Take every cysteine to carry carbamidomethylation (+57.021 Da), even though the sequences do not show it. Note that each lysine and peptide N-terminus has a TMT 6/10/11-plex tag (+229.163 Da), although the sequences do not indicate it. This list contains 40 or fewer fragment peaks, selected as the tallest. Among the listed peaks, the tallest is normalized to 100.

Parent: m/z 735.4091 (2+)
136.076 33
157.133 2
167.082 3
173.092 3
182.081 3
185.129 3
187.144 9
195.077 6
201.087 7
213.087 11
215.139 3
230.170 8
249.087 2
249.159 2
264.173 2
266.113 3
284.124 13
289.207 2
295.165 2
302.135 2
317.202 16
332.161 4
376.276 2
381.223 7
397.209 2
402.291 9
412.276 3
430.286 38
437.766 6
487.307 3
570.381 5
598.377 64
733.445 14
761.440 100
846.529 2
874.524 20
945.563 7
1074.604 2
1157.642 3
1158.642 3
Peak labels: 761.44 b5; 598.38 b4; 430.29 b2; 136.08 imm. Y; 874.52 b6; 317.20 b1; 733.45 a5; 284.12 int. AET-H2O; 187.14 int. TL-CO; 402.29 a2; 230.17 intact tag; 201.09 int. AE; 945.56 b7; 570.38 a4; 332.16 int. PAY; 1158.64 b9-H2O M+1; 173.09 int. AE-CO; 412.28 b2-H2O; 1157.64 b9-H2O; 215.14 int. TL; 182.08 y1; 185.13 int. LA; 1074.60 b8; 302.14 int. AET; 846.53 a6; 289.21 a1; 157.13 int. LA-CO; 295.17 y2
Candidates:
1) SIPAYLAETLY (99%)
Error: +1.4 ppm; Matched intensity: 89%; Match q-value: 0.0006; Protein's organism: Homo sapiens; Neutral mass: 1468.804 Da; Residues whose order the peaks leave open: P3-A4

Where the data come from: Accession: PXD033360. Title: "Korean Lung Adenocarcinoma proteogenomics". The specimen is from Homo sapiens. Sample conditions: material: lung tissue; clinical group: never-smoker lung adenocarcinoma without EGFR or ALK alteration; extract: tryptic peptides, high-pH reversed-phase fraction, global proteome; fraction: 3. Proteolysis: trypsin. MS/MS on Q Exactive, fragmentation by HCD.